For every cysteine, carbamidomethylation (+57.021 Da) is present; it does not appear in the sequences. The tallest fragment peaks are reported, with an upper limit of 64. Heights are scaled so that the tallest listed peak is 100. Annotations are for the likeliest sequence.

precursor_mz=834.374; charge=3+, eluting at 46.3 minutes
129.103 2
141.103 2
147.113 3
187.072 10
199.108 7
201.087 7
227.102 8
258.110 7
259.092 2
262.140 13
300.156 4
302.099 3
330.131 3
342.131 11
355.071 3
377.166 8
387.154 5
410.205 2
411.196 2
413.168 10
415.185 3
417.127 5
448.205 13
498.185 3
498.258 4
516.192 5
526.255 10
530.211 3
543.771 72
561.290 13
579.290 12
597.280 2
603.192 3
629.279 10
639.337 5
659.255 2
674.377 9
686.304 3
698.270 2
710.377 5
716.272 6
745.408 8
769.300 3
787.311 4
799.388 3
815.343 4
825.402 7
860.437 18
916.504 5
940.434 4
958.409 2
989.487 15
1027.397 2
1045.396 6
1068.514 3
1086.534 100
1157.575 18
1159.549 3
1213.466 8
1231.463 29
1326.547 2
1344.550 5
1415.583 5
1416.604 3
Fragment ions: 147.113 is y1 +K | 262.140 is y2 +D | 377.166 is y3 +D | 448.205 is y4 +A | 561.290 is y5 +L | 674.377 is y6 +L | 745.408 is y7 +A | 860.437 is y8 +D | 989.487 is y9 +E | 1086.534 is y10 +P | 543.771 is y10++ | 1157.575 is y11 +A | 579.290 is y11++ | 187.072 is b2 +GE | 258.110 is b3 +A | 387.154 is b4 +E | 516.192 is b5 +E | 629.279 is b6 +L | 686.304 is b7 +G | 815.343 is b8 +E | 1045.396 is b10 +DD | 1231.463 is b12 +EG | 1344.550 is b13 +L | 1415.583 is b14 +A | 129.103 is y1-H2O | 1068.514 is y10-H2O | 498.185 is b5-H2O | 1027.397 is b10-H2O | 1326.547 is b13-H2O | 199.108 is internal PE-CO | 201.087 is internal EA | 227.102 is internal PE | 259.092 is internal EE | 300.156 is internal ELG | 302.099 is internal GED | 330.131 is internal EAE | 342.131 is internal PED | 413.168 is internal APED | 415.185 is internal LGED | 417.127 is internal GEDD | 526.255 is internal PEDAL | 639.337 is internal PEDALL
ID: GEAEELGEDDEGLAPEDALLADDK, probability 99%
Formula: C103H161N25O47; Calculated monoisotopic mass: 2500.0977 Da; Intensity explained: 86%; Bond coverage: 20 of 23; Order not fixed by the main ion series: G1-E2, E11-G12

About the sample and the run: Organism(s): Homo sapiens. The digestion used trypsin. Fragmentation by HCD.